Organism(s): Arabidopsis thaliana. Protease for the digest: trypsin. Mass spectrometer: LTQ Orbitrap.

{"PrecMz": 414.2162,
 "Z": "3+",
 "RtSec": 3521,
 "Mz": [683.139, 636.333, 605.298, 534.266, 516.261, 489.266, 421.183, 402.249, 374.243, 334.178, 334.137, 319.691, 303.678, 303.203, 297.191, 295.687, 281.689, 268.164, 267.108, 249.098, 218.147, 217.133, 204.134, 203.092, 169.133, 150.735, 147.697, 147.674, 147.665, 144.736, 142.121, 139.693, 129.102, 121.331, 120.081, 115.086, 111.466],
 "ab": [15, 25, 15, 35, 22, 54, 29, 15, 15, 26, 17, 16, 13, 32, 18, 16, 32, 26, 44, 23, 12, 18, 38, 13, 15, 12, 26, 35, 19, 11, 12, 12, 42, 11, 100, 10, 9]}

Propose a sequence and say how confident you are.
EHPGIAFGEVGK - secure, 99%

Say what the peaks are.
120.081 → imm F
489.266 → y5+
267.108 → b2+
129.102 → y1-H2O+
204.134 → y2+
534.266 → b5+
303.203 → y3+
421.183 → b4+
268.164 → int. PGI
636.333 → y6+
249.098 → b2-H2O+
516.261 → b5-H2O+
334.137 → int. FGE
605.298 → b6+